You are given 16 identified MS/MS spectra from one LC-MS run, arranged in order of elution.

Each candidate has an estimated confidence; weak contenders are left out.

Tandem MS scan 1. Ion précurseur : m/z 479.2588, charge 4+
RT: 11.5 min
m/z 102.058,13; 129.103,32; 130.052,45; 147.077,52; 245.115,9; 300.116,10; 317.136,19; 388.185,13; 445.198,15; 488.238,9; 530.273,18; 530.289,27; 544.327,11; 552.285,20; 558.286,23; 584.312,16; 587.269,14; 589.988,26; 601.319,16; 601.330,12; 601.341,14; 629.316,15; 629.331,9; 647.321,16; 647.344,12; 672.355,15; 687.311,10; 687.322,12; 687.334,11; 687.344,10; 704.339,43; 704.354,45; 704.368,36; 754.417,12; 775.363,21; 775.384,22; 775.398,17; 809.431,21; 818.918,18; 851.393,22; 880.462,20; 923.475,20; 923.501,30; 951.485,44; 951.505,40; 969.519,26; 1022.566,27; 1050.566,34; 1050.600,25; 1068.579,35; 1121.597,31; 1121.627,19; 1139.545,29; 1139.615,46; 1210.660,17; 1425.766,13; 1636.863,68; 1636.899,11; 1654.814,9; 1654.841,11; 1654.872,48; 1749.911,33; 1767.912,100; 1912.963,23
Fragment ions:
| m/z | ion |
|---|---|
| 147.077 | y1 +Q |
| 544.327 | y4 +RQI |
| 647.321 | y5 +C |
| 704.354 | y6 +G |
| 775.384 | y7 +A |
| 969.519 | b9 |
| 1068.579 | b10 +V |
| 1139.615 | b11 +A |
| 1210.660 | b12 +A |
| 1654.841 | b16 |
| 552.285 | b16^3 |
| 1767.912 | b17 +I |
| 589.988 | b17^3 |
| 130.052 | y1-17 |
| 687.322 | y6-17 |
| 809.431 | b7-18 |
| 880.462 | b8-18 |
| 951.505 | b9-18 |
| 1050.566 | b10-18 |
| 1121.597 | b11-18 |
| 1636.863 | b16-18 |
| 818.918 | b16-18^2 |
| 1749.911 | b17-18 |
| 317.136 | internal GCR |
| 445.198 | internal GCRQ |
Peptide call: EGKENIRAAVAAGCRQIQ - fairly confident, 90%
Protein match: Cytosol aminopeptidase (LAP3, P28838) | Measured neutral mass: 1913.006 Da

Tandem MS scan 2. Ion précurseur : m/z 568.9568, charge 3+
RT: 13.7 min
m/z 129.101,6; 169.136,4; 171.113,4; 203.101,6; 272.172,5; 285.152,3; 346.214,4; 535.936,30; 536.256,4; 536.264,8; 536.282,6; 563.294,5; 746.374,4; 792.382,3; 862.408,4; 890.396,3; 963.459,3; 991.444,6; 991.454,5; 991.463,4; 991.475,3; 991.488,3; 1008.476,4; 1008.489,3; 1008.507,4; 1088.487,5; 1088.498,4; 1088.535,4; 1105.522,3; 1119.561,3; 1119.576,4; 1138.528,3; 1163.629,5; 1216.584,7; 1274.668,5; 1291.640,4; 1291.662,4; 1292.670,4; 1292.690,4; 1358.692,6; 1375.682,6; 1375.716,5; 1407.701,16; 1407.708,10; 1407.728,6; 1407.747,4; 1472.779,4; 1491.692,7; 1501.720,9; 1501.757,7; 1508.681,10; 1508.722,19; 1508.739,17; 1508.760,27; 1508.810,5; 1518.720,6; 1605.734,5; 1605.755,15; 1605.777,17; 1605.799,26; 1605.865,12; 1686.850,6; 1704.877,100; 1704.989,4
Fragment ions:
| m/z | ion |
|---|---|
| 1163.629 | y11 |
| 1292.670 | y12 +E |
| 1407.701 | y13 +D |
| 1508.739 | y14 +T |
| 1605.777 | y15 +P |
| 535.936 | y15^3 |
| 1274.668 | y12-18 |
| 746.374 | y14-17^2 |
| 169.136 | a2 |
| 563.294 | parent-17^3 |
| 1704.877 | parent |
Peptide call: VPTDEARAFAEKNGLS - fairly confident, 90%
Protein match: Ras-related protein Rab-11A (RAB11A, P62491) | Measured neutral mass: 1703.849 Da

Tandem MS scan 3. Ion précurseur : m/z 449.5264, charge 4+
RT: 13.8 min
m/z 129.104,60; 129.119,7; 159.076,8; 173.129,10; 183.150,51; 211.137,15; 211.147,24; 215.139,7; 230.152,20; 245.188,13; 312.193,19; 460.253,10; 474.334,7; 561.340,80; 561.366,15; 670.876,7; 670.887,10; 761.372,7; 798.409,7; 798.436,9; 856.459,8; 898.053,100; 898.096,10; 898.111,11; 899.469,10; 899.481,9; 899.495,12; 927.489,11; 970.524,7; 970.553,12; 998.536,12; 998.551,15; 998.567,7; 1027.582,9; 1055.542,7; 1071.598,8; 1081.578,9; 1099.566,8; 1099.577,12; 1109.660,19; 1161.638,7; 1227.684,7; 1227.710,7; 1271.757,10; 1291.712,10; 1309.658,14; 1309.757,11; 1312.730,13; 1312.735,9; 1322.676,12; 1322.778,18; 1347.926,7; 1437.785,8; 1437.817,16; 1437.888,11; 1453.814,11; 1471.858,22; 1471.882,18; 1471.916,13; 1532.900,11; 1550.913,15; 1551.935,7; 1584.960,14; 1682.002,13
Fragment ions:
| m/z | ion |
|---|---|
| 245.188 | y2 +LL |
| 474.334 | y4 +TK |
| 1271.757 | y12 |
| 1471.858 | y14 +TV |
| 1584.960 | y15 +I |
| 1682.002 | y16 +P |
| 561.340 | y16^3 |
| 211.147 | b2 +IP |
| 1550.913 | b15 |
| 1532.900 | b15-18 |
| 183.150 | a2 |
| 898.053 | parent^2 |
| 312.193 | internal PIT |
Peptide call: IPITVKDRAGQAATKLL - fairly confident, 90%
Protein match: Desmocollin-3 (DSC3, Q14574) | Measured neutral mass: 1794.076 Da

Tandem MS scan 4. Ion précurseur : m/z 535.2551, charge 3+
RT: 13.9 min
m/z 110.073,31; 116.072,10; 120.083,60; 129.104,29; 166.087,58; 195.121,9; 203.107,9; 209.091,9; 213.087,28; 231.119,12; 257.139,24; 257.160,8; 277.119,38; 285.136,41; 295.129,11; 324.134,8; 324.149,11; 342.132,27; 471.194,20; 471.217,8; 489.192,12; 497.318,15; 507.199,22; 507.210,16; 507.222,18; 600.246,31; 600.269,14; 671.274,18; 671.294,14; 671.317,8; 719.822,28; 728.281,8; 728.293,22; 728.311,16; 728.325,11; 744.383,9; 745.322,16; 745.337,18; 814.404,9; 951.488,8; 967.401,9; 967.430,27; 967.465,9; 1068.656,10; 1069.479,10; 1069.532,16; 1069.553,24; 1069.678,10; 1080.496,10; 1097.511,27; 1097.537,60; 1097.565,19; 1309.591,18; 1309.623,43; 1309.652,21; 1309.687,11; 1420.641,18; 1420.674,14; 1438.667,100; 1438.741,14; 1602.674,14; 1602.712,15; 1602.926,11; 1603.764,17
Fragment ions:
| m/z | ion |
|---|---|
| 166.087 | y1 +F |
| 295.129 | y2 +E |
| 507.210 | y4 +PD |
| 285.136 | b2 +HF |
| 471.194 | b4 +GE |
| 600.246 | b5 +E |
| 671.274 | b6 +A |
| 728.293 | b7 +G |
| 1097.537 | b10 +KIQ |
| 1309.623 | b12 +PD |
| 1438.667 | b13 +E |
| 719.822 | b13^2 |
| 277.119 | y2-18 |
| 489.192 | y4-18 |
| 324.149 | b3-18 |
| 1080.496 | b10-17 |
| 1420.641 | b13-18 |
| 257.139 | a2 |
| 213.087 | internal PD |
| 257.160 | internal AGK |
| 342.132 | internal PDE |
| 110.073 | immonium H |
| 120.083 | immonium F |
Peptide call: HFGEEAGKIQPDEF - fairly confident, 90%
Protein match: Disheveled-associated activator of morphogenesis 1 (DAAM1, Q9Y4D1) | Measured neutral mass: 1602.743 Da

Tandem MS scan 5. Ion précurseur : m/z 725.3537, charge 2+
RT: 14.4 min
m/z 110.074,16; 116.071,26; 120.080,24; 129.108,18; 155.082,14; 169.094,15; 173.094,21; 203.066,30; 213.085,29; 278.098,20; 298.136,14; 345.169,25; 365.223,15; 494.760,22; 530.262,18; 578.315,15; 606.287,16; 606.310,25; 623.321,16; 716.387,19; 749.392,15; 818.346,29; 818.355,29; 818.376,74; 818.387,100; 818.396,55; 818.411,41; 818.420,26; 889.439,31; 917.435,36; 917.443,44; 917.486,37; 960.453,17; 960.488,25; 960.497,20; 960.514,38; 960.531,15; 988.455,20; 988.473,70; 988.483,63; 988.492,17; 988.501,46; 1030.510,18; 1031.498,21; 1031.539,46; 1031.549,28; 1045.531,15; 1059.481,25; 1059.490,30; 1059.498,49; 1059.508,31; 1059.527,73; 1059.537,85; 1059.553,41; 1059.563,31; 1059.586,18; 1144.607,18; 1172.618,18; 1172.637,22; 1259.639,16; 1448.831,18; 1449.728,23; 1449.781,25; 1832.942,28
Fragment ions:
| m/z | ion |
|---|---|
| 278.098 | y3 +SDG |
| 606.310 | b6 |
| 818.376 | b8 +PD |
| 917.443 | b9 +V |
| 988.483 | b10 +A |
| 1059.527 | b11 +A |
| 530.262 | b11^2 |
| 1172.618 | b12 +L |
| 1259.639 | b13 +S |
| 960.488 | a10 |
| 1144.607 | a12 |
Peptide call: ASGRAYPDVAALSDG - confident, 99%
Protein match: Tripeptidyl-peptidase 1 (TPP1, O14773) | Measured neutral mass: 1448.693 Da

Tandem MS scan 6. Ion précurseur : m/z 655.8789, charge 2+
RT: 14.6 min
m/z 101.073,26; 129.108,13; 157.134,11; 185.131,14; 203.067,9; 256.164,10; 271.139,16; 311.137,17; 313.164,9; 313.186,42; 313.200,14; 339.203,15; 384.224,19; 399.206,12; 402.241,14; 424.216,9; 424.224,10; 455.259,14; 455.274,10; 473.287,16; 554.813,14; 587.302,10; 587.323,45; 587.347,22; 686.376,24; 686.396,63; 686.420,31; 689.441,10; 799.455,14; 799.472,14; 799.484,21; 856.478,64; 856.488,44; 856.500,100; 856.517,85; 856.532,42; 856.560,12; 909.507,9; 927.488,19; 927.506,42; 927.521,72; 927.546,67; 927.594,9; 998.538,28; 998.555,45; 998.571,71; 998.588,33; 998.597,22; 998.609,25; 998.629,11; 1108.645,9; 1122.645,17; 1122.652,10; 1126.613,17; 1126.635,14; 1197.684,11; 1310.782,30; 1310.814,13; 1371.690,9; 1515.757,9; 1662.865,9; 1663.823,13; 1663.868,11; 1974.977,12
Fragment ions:
| m/z | ion |
|---|---|
| 402.241 | y4 |
| 473.287 | y5 +A |
| 587.323 | y6 +N |
| 686.396 | y7 +V |
| 799.484 | y8 +L |
| 856.500 | y9 +G |
| 927.546 | y10 +A |
| 998.571 | y11 +A |
| 1126.635 | y12 +Q |
| 1197.684 | y13 +A |
| 185.131 | b2 +LA |
| 313.186 | b3 +Q |
| 384.224 | b4 +A |
| 455.259 | b5 +A |
| 909.507 | b10 |
| 1122.645 | b12 +GR |
| 157.134 | a2 |
| 271.139 | internal AQA |
Peptide call: LAQAAGLVNAGRIG - confident, 99%
Protein match: Proprotein convertase subtilisin/kexin type 7 (PCSK7, Q16549) | Measured neutral mass: 1309.743 Da

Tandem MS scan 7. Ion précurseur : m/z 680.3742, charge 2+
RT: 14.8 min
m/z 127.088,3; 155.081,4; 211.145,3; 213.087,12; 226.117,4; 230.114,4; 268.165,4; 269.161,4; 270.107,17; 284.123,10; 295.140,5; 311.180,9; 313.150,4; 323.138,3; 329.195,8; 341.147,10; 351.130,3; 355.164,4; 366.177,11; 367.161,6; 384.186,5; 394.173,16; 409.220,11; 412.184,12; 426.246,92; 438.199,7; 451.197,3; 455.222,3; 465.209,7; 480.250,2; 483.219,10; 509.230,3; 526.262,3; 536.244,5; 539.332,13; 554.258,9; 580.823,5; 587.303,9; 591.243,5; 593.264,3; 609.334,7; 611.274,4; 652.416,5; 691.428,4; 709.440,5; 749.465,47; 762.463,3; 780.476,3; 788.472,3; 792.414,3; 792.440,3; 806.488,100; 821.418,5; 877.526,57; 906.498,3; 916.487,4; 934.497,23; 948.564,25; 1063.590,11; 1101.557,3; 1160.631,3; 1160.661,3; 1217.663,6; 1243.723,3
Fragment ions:
| m/z | ion |
|---|---|
| 329.195 | y3 +GRP |
| 426.246 | y4 +P |
| 539.332 | y5 +L |
| 652.416 | y6 +L |
| 749.465 | y7 +P |
| 806.488 | y8 +G |
| 877.526 | y9 +A |
| 948.564 | y10 +A |
| 1063.590 | y11 +D |
| 1160.631 | y12 +P |
| 580.823 | y12^2 |
| 1217.663 | y13 +G |
| 609.334 | y13^2 |
| 412.184 | b5 |
| 483.219 | b6 +A |
| 554.258 | b7 +A |
| 611.274 | b8 +G |
| 821.418 | b10 +PL |
| 934.497 | b11 +L |
| 311.180 | y3-18 |
| 409.220 | y4-17 |
| 394.173 | b5-18 |
| 465.209 | b6-18 |
| 536.244 | b7-18 |
| 593.264 | b8-18 |
| 916.487 | b11-18 |
| 384.186 | a5 |
| 455.222 | a6 |
| 526.262 | a7 |
| 127.088 | internal GP-28 |
| 155.081 | internal GP |
| 211.145 | internal PL |
| 213.087 | internal PD |
| 226.117 | internal AGP |
| 268.165 | internal GPL |
| 270.107 | internal GPD |
| 284.123 | internal PDA |
| 341.147 | internal AGPD |
| 355.164 | internal PDAA |
Peptide call: AAGPDAAGPLLPGRP - confident, 99%
Protein match: Carboxypeptidase D (CPD, O75976) | Measured neutral mass: 1358.734 Da

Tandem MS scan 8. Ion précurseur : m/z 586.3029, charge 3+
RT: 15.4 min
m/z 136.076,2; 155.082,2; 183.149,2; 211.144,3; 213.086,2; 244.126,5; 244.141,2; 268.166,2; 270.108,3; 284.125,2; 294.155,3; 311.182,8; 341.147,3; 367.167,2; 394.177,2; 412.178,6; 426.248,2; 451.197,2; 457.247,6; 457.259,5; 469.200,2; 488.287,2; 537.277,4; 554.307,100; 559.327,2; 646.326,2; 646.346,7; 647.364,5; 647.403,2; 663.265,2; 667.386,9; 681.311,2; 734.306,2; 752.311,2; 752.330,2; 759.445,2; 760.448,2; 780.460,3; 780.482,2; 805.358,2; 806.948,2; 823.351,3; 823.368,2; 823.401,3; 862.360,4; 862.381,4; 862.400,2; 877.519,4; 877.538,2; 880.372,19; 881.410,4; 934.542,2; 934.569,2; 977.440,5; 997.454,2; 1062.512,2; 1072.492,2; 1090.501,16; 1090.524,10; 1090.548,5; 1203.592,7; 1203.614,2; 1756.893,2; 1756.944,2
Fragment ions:
| m/z | ion |
|---|---|
| 244.126 | y2 +PQ |
| 457.247 | y4 +GR |
| 554.307 | y5 +P |
| 667.386 | y6 +L |
| 780.482 | y7 +L |
| 877.519 | y8 +P |
| 934.542 | y9 +G |
| 155.082 | b2 +GP |
| 270.108 | b3 +D |
| 341.147 | b4 +A |
| 412.178 | b5 +A |
| 469.200 | b6 +G |
| 752.330 | b9 +PDA |
| 823.351 | b10 +A |
| 880.372 | b11 +G |
| 977.440 | b12 +P |
| 1090.524 | b13 +L |
| 1203.592 | b14 +L |
| 537.277 | y5-17 |
| 394.177 | b5-18 |
| 451.197 | b6-18 |
| 663.265 | b8-18 |
| 734.306 | b9-18 |
| 805.358 | b10-18 |
| 862.360 | b11-18 |
| 1072.492 | b13-18 |
| 1062.512 | a13 |
| 1756.893 | parent |
| 183.149 | internal PL-28 |
| 211.144 | internal PL |
| 213.086 | internal PD |
| 268.166 | internal GPL |
| 284.125 | internal PDA |
| 311.182 | internal PGR |
Peptide call: GPDAAGPDAAGPLLPGRPQ - confident, 99%
Protein match: Carboxypeptidase D (CPD, O75976) | Measured neutral mass: 1755.887 Da

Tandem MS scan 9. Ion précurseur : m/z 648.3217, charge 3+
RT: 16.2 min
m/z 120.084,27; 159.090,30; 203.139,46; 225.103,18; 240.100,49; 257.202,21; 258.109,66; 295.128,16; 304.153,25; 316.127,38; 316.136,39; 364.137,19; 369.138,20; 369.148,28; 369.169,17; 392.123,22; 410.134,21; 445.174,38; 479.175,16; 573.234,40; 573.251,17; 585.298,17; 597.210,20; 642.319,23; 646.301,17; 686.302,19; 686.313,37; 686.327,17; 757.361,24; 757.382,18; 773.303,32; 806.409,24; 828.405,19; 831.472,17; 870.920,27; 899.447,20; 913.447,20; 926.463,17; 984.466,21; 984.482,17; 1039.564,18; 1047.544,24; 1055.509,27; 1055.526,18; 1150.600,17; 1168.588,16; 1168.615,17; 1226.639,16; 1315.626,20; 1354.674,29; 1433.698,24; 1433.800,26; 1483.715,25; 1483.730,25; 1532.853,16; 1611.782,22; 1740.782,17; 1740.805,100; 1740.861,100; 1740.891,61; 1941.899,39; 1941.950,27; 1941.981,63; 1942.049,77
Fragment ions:
| m/z | ion |
|---|---|
| 203.139 | y2 +LA |
| 316.127 | b2 +WE |
| 445.174 | b3 +E |
| 573.234 | b4 +Q |
| 686.313 | b5 +L |
| 757.361 | b6 +A |
| 828.405 | b7 +A |
| 1226.639 | b11 |
| 1354.674 | b12 +Q |
| 1483.715 | b13 +E |
| 1611.782 | b14 +Q |
| 1740.805 | b15 +E |
| 870.920 | b15^2 |
| 1168.588 | y11-18 |
| 585.298 | y11-17^2 |
| 642.319 | parent-18^3 |
| 159.090 | immonium W |
Peptide call: WEEQLAAAKAQQEQELA - confident, 99%
Protein match: Glucosidase 2 subunit beta (PRKCSH, P14314) | Measured neutral mass: 1941.943 Da

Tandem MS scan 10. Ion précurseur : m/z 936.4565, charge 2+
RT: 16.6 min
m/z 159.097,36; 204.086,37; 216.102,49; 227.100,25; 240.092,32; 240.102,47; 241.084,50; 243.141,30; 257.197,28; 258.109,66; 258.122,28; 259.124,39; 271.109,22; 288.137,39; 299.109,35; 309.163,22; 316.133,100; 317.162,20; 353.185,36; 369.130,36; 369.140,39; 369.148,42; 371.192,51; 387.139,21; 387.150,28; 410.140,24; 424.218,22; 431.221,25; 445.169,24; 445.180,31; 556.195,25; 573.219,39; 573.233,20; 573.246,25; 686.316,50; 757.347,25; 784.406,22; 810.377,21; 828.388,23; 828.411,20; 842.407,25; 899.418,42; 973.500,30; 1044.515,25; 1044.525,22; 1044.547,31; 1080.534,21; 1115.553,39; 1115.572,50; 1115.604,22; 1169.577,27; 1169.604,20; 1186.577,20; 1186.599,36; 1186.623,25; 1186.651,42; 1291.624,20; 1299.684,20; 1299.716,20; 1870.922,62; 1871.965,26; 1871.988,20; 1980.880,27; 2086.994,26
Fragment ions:
| m/z | ion |
|---|---|
| 973.500 | y8 |
| 1044.525 | y9 +A |
| 1115.572 | y10 +A |
| 1186.599 | y11 +A |
| 1299.684 | y12 +L |
| 316.133 | b2 +WE |
| 445.169 | b3 +E |
| 573.233 | b4 +Q |
| 686.316 | b5 +L |
| 757.347 | b6 +A |
| 828.388 | b7 +A |
| 899.418 | b8 +A |
| 371.192 | y3-18 |
| 1169.577 | y11-17 |
| 556.195 | b4-17 |
| 810.377 | b7-18 |
| 1080.534 | b10-18 |
| 288.137 | a2 |
| 369.140 | internal EEQ-18 |
| 387.150 | internal EEQ |
Peptide call: WEEQLAAAKAQQEQEL - fairly confident, 90%
Protein match: Glucosidase 2 subunit beta (PRKCSH, P14314) | Measured neutral mass: 1870.898 Da

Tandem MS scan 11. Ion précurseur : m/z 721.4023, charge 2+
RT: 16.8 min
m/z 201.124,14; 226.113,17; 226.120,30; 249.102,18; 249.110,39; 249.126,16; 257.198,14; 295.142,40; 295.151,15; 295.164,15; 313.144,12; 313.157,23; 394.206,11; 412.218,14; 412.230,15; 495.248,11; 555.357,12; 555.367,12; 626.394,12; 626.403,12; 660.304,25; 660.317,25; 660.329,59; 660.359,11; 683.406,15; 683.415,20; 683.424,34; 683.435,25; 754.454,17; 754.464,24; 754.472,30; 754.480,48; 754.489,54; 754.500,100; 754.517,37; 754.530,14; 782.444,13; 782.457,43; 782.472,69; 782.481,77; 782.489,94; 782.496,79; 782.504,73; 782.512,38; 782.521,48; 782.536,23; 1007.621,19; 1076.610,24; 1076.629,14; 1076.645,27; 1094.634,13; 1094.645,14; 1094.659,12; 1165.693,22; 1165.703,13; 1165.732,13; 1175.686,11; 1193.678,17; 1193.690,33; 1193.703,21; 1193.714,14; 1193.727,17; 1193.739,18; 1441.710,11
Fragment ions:
| m/z | ion |
|---|---|
| 249.110 | y2 +TE |
| 660.317 | y6 |
| 555.357 | b5 |
| 626.394 | b6 +A |
| 683.424 | b7 +G |
| 782.489 | b8 +V |
| 1094.634 | b11 +PQS |
| 1193.703 | b12 +V |
| 1076.629 | b11-18 |
| 1175.686 | b12-18 |
| 754.500 | a8 |
| 1165.703 | a12 |
Peptide call: RAITIAGVPQSVTE - fairly confident, 90%
Protein match: Poly(rC)-binding protein 1 (PCBP1, Q15365) | Measured neutral mass: 1440.790 Da

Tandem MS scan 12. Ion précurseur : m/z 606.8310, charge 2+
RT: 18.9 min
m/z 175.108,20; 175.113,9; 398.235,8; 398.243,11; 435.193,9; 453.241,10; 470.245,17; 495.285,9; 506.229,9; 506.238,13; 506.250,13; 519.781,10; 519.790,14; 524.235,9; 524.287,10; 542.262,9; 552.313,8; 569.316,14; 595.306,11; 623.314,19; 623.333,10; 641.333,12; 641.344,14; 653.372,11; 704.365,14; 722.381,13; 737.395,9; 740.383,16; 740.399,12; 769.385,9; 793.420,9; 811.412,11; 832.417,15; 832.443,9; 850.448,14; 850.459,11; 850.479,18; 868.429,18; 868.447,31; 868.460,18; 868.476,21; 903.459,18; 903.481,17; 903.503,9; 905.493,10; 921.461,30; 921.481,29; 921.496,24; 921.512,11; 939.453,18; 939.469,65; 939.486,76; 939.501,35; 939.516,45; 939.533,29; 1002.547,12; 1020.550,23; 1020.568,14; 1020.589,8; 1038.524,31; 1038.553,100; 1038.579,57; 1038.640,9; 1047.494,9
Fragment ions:
| m/z | ion |
|---|---|
| 175.108 | y2 +VG |
| 542.262 | b7 |
| 641.333 | b8 +V |
| 740.399 | b9 +V |
| 868.447 | b11 +AG |
| 939.486 | b12 +A |
| 1038.553 | b13 +V |
| 623.314 | b8-18 |
| 722.381 | b9-18 |
| 793.420 | b10-18 |
| 850.448 | b11-18 |
| 921.481 | b12-18 |
| 1020.550 | b13-18 |
Peptide call: STGPGAAVVAGAVVG - fairly confident, 90%
Protein match: Endothelial cell-selective adhesion molecule (ESAM, Q96AP7) | Measured neutral mass: 1211.647 Da

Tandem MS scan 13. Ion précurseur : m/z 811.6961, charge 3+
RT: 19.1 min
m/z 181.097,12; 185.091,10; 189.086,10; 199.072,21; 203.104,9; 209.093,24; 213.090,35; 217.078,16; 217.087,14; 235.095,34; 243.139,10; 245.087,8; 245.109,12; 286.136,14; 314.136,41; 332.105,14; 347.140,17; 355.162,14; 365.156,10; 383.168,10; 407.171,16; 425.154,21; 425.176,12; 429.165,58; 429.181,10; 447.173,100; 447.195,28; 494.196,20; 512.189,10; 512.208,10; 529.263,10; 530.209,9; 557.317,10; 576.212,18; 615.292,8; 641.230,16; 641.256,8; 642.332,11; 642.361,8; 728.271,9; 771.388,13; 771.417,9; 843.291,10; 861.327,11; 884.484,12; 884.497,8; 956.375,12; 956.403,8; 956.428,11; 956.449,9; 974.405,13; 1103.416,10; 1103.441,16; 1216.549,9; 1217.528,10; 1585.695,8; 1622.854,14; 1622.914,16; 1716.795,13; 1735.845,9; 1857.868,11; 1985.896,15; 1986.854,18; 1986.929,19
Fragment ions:
| m/z | ion |
|---|---|
| 235.095 | y2 +TD |
| 447.173 | y4 +PD |
| 576.212 | y5 +E |
| 314.136 | b3 +EPS |
| 530.209 | b5 +SE |
| 861.327 | b8 +ESD |
| 974.405 | b9 +L |
| 1103.441 | b10 +E |
| 1857.868 | b17 |
| 1986.929 | b18 +E |
| 217.078 | y2-18 |
| 332.105 | y3-18 |
| 429.165 | y4-18 |
| 956.428 | y9-18 |
| 209.093 | b2-18 |
| 512.208 | b5-18 |
| 641.230 | b6-18 |
| 728.271 | b7-18 |
| 843.291 | b8-18 |
| 956.375 | b9-18 |
| 286.136 | a3 |
| 185.091 | internal PS |
| 213.090 | internal PD |
Peptide call: EPSSEESDLEIDKEGVIEPDTD - fairly confident, 90%
Measured neutral mass: 2432.066 Da

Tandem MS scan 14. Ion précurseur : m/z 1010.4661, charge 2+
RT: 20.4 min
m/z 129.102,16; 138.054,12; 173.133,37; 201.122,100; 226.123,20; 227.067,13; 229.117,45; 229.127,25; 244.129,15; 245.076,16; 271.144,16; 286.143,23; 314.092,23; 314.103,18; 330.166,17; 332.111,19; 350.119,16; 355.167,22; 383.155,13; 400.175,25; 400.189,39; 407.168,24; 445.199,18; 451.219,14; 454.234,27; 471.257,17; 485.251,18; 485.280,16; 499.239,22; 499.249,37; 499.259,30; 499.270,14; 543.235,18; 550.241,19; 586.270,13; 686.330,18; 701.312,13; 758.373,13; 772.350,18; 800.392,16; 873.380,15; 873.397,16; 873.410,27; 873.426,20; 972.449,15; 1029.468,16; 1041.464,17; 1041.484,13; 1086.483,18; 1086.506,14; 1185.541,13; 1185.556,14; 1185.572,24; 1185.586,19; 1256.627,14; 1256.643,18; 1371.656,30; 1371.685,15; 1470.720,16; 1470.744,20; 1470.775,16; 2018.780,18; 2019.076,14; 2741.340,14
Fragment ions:
| m/z | ion |
|---|---|
| 350.119 | y3 +EDS |
| 550.241 | y5 +SI |
| 229.117 | b2 +DL |
| 286.143 | b3 +G |
| 400.189 | b4 +N |
| 499.249 | b5 +V |
| 1029.468 | b10 |
| 1086.506 | b11 +G |
| 1185.572 | b12 +V |
| 1256.627 | b13 +A |
| 1371.656 | b14 +D |
| 686.330 | b14^2 |
| 1470.720 | b15 +V |
| 332.111 | y3-18 |
| 445.199 | y4-18 |
| 383.155 | b4-17 |
| 201.122 | a2 |
| 471.257 | a5 |
| 271.144 | internal GNV |
| 330.166 | internal SIE |
Peptide call: DLGNVTADKDGVADVSIEDS - confident, 99%
Protein match: Superoxide dismutase [Cu-Zn] (SOD1, P00441) | Measured neutral mass: 2018.918 Da

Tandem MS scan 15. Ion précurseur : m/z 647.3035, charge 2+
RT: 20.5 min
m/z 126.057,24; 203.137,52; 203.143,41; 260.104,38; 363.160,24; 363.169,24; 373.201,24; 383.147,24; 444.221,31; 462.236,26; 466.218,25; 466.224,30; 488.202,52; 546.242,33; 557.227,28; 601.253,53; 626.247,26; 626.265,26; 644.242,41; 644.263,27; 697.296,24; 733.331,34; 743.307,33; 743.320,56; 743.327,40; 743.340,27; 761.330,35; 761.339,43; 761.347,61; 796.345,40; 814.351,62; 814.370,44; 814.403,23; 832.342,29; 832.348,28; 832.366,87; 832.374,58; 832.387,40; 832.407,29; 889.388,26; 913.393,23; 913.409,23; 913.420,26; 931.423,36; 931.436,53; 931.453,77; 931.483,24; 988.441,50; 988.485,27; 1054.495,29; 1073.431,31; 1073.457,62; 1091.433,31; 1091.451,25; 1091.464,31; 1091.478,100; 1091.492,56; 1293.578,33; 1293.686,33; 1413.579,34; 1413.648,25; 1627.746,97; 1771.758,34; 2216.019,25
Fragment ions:
| m/z | ion |
|---|---|
| 203.137 | y2 +LA |
| 363.169 | y4 +GC |
| 462.236 | y5 +V |
| 488.202 | b5 |
| 761.330 | b8 +SSV |
| 832.366 | b9 +A |
| 931.436 | b10 +V |
| 1091.464 | b12 +GC |
| 1091.492 | y12-18 |
| 743.320 | b8-18 |
| 814.351 | b9-18 |
| 913.420 | b10-18 |
| 1073.457 | b12-18 |
| 733.331 | a8 |
| 260.104 | internal VGC |
Peptide call: SPSDTSSVAVGCLA - fairly confident, 90%
Protein match: Immunoglobulin heavy constant mu (IGHM, P01871) | Measured neutral mass: 1292.592 Da

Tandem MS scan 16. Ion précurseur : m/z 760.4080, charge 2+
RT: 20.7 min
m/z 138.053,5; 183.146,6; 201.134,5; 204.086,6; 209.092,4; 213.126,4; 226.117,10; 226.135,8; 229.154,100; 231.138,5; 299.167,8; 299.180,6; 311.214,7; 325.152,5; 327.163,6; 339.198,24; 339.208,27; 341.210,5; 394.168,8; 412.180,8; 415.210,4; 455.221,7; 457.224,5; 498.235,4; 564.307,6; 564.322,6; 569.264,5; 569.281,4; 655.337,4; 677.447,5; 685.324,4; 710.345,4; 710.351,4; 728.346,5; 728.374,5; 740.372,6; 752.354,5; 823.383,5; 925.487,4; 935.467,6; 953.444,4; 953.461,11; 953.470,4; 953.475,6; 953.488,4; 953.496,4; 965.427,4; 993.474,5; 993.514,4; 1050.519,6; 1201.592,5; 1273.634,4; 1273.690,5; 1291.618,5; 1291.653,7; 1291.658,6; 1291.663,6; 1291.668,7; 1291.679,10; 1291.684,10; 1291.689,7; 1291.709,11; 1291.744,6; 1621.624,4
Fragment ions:
| m/z | ion |
|---|---|
| 229.154 | y2 +PL |
| 299.167 | b4 |
| 728.346 | b9 |
| 953.470 | b11 +PQ |
| 1050.519 | b12 +P |
| 1291.663 | b14 +LQ |
| 710.345 | b9-18 |
| 935.467 | b11-18 |
| 1273.634 | b14-18 |
| 226.117 | internal GAP |
| 327.163 | internal GAPT |
Peptide call: VAGAPTGSSPQPLQPL - fairly confident, 90%
Protein match: Interleukin-2 receptor subunit beta (IL2RB, P14784) | Measured neutral mass: 1518.801 Da

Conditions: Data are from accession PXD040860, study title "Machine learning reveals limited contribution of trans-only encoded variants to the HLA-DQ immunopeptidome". Biological source: Homo sapiens. Recorded for this sample: run type: fraction series; strain: IHW09090; material: HLA-homozygous B lymphoblastoid cells; medium: RPMI with 15% fetal bovine serum and sodium pyruvate; extract: HLA-DQ-bound peptides (SPVL3 antibody affinity eluate); fraction: RP-HPLC fraction 20. Proteolytic digestion was not part of the sample preparation. Acquisition was done on TripleTOF 5600.